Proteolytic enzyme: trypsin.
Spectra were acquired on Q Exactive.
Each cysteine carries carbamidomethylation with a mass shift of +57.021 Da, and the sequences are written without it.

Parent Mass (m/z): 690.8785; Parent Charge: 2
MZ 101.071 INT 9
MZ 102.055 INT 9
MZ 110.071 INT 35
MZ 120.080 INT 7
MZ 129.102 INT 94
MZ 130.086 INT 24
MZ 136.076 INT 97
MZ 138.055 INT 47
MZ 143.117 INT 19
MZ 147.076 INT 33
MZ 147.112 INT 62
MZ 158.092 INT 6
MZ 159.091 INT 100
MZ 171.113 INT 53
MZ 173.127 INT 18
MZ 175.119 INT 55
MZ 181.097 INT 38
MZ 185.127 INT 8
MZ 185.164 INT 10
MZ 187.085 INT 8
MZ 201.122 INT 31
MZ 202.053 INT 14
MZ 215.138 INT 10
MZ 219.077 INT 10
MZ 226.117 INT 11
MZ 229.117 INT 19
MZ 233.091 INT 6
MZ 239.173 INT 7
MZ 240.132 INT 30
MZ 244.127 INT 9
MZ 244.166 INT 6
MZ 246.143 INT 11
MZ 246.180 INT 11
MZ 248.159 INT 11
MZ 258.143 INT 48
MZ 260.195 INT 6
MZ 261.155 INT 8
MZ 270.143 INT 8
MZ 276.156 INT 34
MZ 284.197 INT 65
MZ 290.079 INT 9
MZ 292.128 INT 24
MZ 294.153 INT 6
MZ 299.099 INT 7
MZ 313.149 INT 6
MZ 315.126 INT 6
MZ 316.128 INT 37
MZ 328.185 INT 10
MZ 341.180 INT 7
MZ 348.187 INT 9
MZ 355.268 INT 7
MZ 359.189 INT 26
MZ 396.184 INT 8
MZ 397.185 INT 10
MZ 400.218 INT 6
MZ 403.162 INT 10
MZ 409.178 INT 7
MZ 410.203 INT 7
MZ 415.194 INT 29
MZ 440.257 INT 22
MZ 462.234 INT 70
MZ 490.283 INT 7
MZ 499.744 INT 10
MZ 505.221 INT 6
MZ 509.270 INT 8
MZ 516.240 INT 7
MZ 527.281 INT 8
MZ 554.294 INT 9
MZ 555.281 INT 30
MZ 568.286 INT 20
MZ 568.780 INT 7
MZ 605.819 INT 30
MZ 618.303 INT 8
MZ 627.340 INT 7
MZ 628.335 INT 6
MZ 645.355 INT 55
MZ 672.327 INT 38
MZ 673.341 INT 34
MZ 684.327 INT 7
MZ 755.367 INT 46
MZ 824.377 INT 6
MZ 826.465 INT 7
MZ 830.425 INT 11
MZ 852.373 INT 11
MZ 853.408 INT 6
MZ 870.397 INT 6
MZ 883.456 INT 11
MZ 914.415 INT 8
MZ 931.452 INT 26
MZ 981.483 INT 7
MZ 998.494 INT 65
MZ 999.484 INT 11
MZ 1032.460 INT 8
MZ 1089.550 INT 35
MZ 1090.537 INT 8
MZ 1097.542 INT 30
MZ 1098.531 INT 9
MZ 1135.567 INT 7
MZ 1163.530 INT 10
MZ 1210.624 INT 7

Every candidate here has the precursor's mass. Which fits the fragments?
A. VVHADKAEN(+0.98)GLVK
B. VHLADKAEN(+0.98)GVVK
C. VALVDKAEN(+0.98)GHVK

Answer: C

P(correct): 0.99
Peak assignments:
102.055 → imm. E
110.071 → imm. H
129.102 → y1-H2O
130.086 → y1-NH3
143.117 → a2
147.112 → y1
171.113 → b2
246.180 → y2
284.197 → b3
294.153 → internal GHV
328.185 → internal LVD
409.178 → internal N(+0.98)GHV
440.257 → y4
462.234 → b9-H2O++
499.744 → y9++
555.281 → y5
568.286 → b11++
605.819 → y11++
684.327 → y6
755.367 → y7
826.465 → b8
883.456 → y8
981.483 → b10-NH3
998.494 → y9
1097.542 → y10
1135.567 → b11
1210.624 → y11